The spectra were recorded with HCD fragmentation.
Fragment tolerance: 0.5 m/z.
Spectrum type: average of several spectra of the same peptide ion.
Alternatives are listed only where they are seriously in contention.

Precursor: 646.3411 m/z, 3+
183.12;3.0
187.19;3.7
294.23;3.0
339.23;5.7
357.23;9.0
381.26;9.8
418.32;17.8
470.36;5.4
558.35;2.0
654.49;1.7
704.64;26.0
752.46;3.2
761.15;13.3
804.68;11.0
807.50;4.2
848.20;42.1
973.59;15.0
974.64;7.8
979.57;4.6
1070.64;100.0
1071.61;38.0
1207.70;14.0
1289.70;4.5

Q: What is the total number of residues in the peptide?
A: Peptide length = 19 residues.

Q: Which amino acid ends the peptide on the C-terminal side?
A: Residue: arginine (R).

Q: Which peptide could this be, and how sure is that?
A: EISSISIHPGGDNVIVGSR
Reliability: 0.99

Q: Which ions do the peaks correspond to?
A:
1070.64: y11
848.20: y17(2+)
1071.61: y11 13C
704.64: y14(2+)
418.32: y4
973.59: y10
1207.70: y12
761.15: y15(2+)
804.68: y16(2+)
974.64: y10 13C
470.36: y14(3+)
1289.70: b13-18

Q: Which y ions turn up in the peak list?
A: y4, y10, y11, y12, y14, y15, y16 and y17.

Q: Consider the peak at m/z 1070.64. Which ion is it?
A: At m/z 1070.64 the ion is y11, which denotes the last 11 residues (PGGDNVIVGSR), charge 1+.